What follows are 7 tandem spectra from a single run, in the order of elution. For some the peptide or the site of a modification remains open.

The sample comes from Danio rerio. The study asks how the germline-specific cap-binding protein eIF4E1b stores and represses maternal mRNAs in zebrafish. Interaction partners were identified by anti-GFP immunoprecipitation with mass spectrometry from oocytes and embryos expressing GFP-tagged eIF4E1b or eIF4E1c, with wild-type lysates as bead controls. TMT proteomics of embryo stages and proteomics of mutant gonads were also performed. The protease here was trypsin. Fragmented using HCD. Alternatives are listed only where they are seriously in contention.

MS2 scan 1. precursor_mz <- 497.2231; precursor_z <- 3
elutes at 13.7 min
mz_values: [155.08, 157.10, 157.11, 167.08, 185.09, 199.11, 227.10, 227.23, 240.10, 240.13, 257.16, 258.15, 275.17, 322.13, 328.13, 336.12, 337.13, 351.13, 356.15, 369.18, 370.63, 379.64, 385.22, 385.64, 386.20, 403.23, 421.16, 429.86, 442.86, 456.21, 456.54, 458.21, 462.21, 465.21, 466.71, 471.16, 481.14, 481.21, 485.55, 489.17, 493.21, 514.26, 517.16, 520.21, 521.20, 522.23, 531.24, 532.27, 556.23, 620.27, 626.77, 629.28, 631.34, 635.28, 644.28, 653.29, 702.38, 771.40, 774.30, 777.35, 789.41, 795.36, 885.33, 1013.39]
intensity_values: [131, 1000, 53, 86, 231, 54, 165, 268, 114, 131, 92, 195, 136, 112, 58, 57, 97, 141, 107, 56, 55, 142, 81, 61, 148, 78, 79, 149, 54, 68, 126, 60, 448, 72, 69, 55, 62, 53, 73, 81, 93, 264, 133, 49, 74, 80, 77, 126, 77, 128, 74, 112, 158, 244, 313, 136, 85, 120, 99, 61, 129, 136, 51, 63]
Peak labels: y2 275.17, y3 403.23, y4 532.27, y5 631.34, y6 702.38, y7 789.41, y11(2+) 653.29, b2 185.09, b6(2+) 351.13, y2-H2O 257.16, y2-NH3 258.15, y3-H2O 385.22, y3-NH3 386.20, y4-H2O 514.26, y7-H2O 771.40, y11-H2O(2+) 644.28, b2-H2O 167.08, b7-H2O(2+) 385.64, b8-H2O(2+) 421.16, a2 157.10, internal-PE(al)EH 517.16
Possible peptides:
1) SPPEEHSAVEQQK, carrying an aluminium ion in place of three protons (+23.958 Da) at an undetermined site: probable
Source protein: Zgc:55673 protein (lsm14b, A8E580)

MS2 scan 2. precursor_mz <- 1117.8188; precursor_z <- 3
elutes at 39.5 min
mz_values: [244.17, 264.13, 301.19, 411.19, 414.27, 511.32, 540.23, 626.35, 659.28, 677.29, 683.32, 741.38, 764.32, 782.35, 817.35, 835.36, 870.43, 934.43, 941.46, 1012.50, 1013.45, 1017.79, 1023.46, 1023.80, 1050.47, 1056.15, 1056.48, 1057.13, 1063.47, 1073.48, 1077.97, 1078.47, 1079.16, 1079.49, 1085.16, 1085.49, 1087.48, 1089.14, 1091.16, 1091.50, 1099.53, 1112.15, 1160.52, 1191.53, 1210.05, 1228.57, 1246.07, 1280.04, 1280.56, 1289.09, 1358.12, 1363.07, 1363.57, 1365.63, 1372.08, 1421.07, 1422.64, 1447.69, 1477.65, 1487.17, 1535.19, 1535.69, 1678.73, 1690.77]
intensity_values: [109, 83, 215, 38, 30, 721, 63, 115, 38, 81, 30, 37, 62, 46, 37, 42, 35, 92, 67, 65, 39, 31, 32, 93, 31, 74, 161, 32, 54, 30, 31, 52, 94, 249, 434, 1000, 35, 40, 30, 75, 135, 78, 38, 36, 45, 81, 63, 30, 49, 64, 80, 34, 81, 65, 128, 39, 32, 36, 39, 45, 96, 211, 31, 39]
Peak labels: y2 244.17, y3 301.19, y4 414.27, y5 511.32, y6 626.35, y7 741.38, y8 870.43, y9 941.46, y10 1012.50, y11 1099.53, y12 1228.57, y13 1365.63, y13(2+) 683.32, b4 411.19, b5 540.23, b6 677.29, b7 764.32, b8 835.36, b9 934.43, b10 1063.47, b11 1191.53, b13 1447.69, b15 1690.77, b25(2+) 1421.07, y14-NH3 1477.65, y15-H3PO4(2+) 782.35, y16-H3PO4 1678.73, y21-H3PO4(2+) 1160.52, y22-H3PO4(2+) 1210.05, y24-H3PO4(2+) 1289.09, y28-H3PO4(2+) 1535.19, b3-H2O 264.13, b6-H2O 659.28, b8-H2O 817.35, b18-H3PO4(2+) 1013.45, b19-H3PO4(2+) 1077.97, b25-H3PO4(2+) 1372.08, precursor-H3PO4(3+) 1085.16, precursor-NH3(3+) 1112.15, b19-H3PO4(2+)+i 1078.47, precursor-H3PO4(3+)+i 1085.49, y28-H3PO4(2+)+i 1535.69
Possible peptides:
1) SPPEEHSAVEQQKQDS(ph)EHESAAEDDPLGPK: confident
Formula: C135H208N39O59P | Mass error: +4.0 ppm | Bond coverage: 22 of 29 | Source protein: Zgc:55673 protein (lsm14b, A8E580) | Order not shown by the fragments: S1-E4, Q12-K13, Q14-D15, S16-E17, P29-K30

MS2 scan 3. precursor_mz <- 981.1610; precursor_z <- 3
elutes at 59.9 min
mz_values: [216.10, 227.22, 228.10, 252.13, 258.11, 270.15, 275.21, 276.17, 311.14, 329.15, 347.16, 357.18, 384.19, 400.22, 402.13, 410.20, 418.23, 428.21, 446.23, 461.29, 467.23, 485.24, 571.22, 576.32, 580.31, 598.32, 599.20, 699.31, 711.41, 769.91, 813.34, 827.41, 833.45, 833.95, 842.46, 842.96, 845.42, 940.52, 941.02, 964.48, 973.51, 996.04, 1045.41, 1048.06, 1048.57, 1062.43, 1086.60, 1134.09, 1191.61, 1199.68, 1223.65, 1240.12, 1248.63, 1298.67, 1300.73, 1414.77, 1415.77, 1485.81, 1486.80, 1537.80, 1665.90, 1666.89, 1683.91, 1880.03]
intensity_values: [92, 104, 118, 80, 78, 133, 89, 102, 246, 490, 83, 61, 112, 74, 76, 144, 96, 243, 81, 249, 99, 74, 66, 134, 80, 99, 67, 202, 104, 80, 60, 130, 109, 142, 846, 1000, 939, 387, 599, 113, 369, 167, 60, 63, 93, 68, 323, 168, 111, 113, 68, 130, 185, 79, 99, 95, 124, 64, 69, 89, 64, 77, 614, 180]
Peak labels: y2 275.21, y3 461.29, y4 576.32, y7 845.42, y8 973.51, y9 1086.60, y10 1199.68, y11 1300.73, y12 1414.77, y13 1485.81, y15 1683.91, y15(2+) 842.46, y17 1880.03, y17(2+) 940.52, y19(2+) 1048.06, y21(2+) 1134.09, b4 347.16, b5 446.23, y7-H2O 827.41, y15-H2O 1665.90, y15-NH3 1666.89, y15-H2O(2+) 833.45, y15-NH3(2+) 833.95, y18-NH3(2+) 996.04, b3-H2O 228.10, b4-H2O 329.15, b5-H2O 428.21, a5 418.23, internal-SQ 216.10, internal-PTA-H2O 252.13, internal-PTA 270.15, internal-PTAN 384.19, internal-ANTI 400.22, internal-PTANT 485.24, internal-PGDDW 571.22, internal-PVPTAN 580.31, internal-PTANTI 598.32, internal-PGDDWK 699.31, y15(2+)+i 842.96, y17(2+)+i 941.02, y19(2+)+i 1048.57, y12+i 1415.77
Possible peptides:
1) ASSTVNNGN(deam)SQPVPTANTIIKPGDDWKK at M+1: likely
2) ASSTVNN(deam)GNSQPVPTANTIIKPGDDWKK at M+1: unlikely
3) ASSTVNNGNSQ(deam)PVPTANTIIKPGDDWKK at M+1: unlikely
Source protein: Probable ATP-dependent RNA helicase DDX6 (ddx6, A0AC58HUN9)

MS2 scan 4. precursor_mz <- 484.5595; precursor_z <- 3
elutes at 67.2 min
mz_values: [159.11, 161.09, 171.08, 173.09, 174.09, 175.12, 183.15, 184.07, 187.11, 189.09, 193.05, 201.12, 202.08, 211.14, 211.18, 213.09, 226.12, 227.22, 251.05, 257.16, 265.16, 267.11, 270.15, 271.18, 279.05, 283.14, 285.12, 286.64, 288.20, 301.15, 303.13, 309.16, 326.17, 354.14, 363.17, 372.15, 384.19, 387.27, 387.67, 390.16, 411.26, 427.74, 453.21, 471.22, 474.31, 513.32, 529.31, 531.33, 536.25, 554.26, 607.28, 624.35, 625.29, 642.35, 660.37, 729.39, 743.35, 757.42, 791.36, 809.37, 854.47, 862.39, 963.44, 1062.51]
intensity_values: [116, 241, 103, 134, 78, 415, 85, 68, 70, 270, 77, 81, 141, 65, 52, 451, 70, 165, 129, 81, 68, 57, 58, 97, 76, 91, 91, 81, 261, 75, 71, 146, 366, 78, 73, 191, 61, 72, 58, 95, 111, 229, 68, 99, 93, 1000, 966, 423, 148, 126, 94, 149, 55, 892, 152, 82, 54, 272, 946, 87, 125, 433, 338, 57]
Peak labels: no ion series assigned
Possible peptides: unknown

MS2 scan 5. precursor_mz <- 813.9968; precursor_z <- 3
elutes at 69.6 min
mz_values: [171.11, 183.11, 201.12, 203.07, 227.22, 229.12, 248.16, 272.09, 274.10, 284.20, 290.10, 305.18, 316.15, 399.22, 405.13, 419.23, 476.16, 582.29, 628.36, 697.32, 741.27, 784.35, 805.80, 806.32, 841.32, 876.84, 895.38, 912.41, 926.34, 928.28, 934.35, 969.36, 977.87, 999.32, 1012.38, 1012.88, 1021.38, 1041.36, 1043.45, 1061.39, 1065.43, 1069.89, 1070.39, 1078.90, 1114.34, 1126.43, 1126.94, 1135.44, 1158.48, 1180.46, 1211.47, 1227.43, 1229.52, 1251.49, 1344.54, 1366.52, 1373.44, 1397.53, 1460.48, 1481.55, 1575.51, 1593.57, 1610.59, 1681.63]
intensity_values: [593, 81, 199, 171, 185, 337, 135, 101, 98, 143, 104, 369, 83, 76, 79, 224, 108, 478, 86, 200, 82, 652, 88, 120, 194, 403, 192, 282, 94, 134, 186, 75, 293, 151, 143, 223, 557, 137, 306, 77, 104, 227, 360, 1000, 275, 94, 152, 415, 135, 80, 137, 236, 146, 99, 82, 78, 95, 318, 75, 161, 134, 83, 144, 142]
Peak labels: y2 248.16, y3 305.18, y4 419.23, y5 582.29, y6 697.32, y7 784.35, y8 912.41, y9 1043.45, y10 1158.48, y11 1229.52, y12 1344.54, y13 1481.55, y13(2+) 741.27, y14 1610.59, y14(2+) 805.80, y15 1681.63, y15(2+) 841.32, y16(2+) 876.84, y17(2+) 934.35, y18(2+) 977.87, y19(2+) 1021.38, y20(2+) 1078.90, y21(2+) 1135.44, b2 171.11, b3 284.20, b4 399.22, b12 1211.47, b14 1397.53, y8-NH3 895.38, y14-NH3 1593.57, y18-NH3(2+) 969.36, y19-H2O(2+) 1012.38, y19-NH3(2+) 1012.88, y20-H2O(2+) 1069.89, y20-NH3(2+) 1070.39, y21-H2O(2+) 1126.43, y21-NH3(2+) 1126.94, internal-ID-CO 201.12, internal-DS 203.07, internal-ID 229.12, internal-DSS-H2O 272.09, internal-SDA 274.10, internal-DSS 290.10, internal-IDS 316.15, internal-DSSD 405.13
Possible peptides:
1) GIIDSSDAAEDDADMQSDYNGTK + a sodium ion in place of a proton (+21.982 Da) (site open): probable
Source protein: Myosin-11a isoform X1 (myh11a, A0A8M9QFE6)

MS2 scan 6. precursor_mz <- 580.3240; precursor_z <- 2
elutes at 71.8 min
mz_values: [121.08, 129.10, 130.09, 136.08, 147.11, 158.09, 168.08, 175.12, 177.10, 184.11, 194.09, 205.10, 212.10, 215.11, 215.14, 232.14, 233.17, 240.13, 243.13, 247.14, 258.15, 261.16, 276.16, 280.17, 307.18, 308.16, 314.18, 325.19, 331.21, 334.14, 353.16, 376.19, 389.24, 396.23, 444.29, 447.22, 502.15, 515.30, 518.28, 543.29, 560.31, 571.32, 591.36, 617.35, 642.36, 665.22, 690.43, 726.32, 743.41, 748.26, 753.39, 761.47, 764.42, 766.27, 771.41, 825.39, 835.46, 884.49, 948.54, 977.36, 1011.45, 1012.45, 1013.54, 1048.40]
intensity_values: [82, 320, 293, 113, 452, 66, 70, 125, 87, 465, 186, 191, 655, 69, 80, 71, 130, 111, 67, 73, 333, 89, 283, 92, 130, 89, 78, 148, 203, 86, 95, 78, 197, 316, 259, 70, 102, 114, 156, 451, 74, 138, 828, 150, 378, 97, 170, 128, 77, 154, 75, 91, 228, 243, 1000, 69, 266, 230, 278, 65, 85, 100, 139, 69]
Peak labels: y1 147.11, y2 276.16, y3 389.24, y4 518.28, y5 617.35, y6 764.42, y7 835.46, y8 948.54, b2 212.10, b3 325.19, b4 396.23, b5 543.29, b6 642.36, b7 771.41, b8 884.49, b9 1013.54, y1-H2O 129.10, y1-NH3 130.09, y2-H2O 258.15, b2-H2O 194.09, b3-H2O 307.18, b3-NH3 308.16, b7-H2O 753.39, a2 184.11, a5 515.30, a7 743.41, precursor-H2O(2+) 571.32, internal-EI-CO 215.14, internal-EI 243.13, internal-FV 247.14, internal-FVE 376.19, internal-AFVE 447.22
Possible peptides:
1) QT(-h2o)LAFVEIEK: probable
Formula: C54H86N12O16 | Mass error: +4.3 ppm | Bond coverage: 8 of 9 | Order not shown by the fragments: Q1-T2

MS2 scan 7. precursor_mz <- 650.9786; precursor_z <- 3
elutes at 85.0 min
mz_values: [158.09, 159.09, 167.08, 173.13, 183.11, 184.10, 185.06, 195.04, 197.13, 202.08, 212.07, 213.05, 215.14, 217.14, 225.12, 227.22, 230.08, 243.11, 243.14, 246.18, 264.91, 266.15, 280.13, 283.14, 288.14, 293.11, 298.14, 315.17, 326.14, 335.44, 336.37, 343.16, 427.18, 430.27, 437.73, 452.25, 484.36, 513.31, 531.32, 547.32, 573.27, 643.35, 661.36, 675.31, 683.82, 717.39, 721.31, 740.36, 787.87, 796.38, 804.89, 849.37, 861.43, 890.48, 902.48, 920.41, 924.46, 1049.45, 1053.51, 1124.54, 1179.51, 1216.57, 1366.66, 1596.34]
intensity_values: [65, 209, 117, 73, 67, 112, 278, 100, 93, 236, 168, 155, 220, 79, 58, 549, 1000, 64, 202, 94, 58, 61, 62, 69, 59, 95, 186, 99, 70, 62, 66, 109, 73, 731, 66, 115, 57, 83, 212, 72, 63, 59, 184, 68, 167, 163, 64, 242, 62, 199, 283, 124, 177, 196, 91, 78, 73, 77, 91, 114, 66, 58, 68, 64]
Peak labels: y2 246.18, y4 430.27, y5 531.32, y6 717.39, y8 902.48, y9 1053.51, y10 1124.54, y12 1366.66, y12(2+) 683.82, y13(2+) 740.36, y14(2+) 804.89, y15(2+) 861.43, b2 230.08, b3 343.16, b9 1049.45, y5-H2O 513.31, y12-NH3(2+) 675.31, y14-NH3(2+) 796.38, b2-H2O 212.07, b2-NH3 213.05, b3-NH3 326.14, a2 202.08, a3 315.17, internal-IE-CO 215.14, internal-IE-H2O 225.12, internal-NQ 243.11, internal-IE 243.14, internal-WT 288.14, immonium W 159.09
Possible peptides:
1) DNIELNQAENAWTPSVK, carrying a sodium ion in place of a proton (+21.982 Da) at an undetermined site: probable
Source protein: Eukaryotic translation initiation factor 4 gamma 1a isoform X1 (eif4g1a, A0A8M3B020)